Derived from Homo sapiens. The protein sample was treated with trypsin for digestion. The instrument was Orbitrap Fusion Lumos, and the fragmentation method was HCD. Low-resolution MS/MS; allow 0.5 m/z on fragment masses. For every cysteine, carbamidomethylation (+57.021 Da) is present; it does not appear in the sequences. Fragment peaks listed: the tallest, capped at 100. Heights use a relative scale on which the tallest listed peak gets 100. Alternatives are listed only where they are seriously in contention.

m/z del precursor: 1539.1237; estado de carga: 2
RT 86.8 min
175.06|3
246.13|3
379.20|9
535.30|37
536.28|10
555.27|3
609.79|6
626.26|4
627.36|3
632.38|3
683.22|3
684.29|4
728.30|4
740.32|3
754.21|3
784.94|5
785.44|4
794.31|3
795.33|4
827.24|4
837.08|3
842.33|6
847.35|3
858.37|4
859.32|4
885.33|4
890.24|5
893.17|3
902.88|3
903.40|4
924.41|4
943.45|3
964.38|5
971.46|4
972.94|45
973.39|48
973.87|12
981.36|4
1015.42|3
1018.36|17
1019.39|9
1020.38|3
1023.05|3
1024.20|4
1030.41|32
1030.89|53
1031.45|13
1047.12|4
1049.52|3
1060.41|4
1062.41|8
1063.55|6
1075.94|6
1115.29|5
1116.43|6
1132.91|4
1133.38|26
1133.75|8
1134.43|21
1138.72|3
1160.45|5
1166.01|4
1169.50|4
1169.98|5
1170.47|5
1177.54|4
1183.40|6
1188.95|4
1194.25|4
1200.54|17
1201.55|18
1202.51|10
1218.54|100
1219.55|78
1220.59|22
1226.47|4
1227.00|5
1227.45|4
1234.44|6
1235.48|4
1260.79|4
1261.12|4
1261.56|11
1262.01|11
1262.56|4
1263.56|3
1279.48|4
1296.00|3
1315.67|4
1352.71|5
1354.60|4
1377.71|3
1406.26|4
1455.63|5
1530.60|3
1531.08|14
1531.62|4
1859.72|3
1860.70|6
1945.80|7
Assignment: GAYGGGYGGYDDYNGYNDGYGFGSDRFGR
Match confidence: 0.90
Runners-up: none close
PTMs: none
From protein: Heterogeneous nuclear ribonucleoprotein H (HNRNPH1, P31943)
Position in protein: 234-262
Taxon: Homo sapiens
Residues whose order the peaks leave open: G1-Y7, Y13-D18, G19-F22, G23-D25, F27-G28
Explained peaks:
  175.06 y1
  379.20 y3
  535.30 y4
  536.28 y4+i
  626.26 b7
  632.38 y5-H2O
  683.22 b8
  740.32 b9
  794.31 y7
  885.33 b10-H2O
  903.40 b10
  924.41 y8-NH3
  973.39 y17²⁺
  981.36 y9-NH3
  1018.36 b11
  1019.39 b11+i
  1030.89 y18²⁺
  1133.38 b12
  1169.50 y20²⁺
  1200.54 y11-H2O
  1201.55 y11-NH3
  1202.51 y11-NH3+i
  1218.54 y11
  1219.55 y11+i
  1226.47 y22²⁺
  1315.67 y12-H2O
  1531.08 precursor-NH3²⁺
  1859.72 b18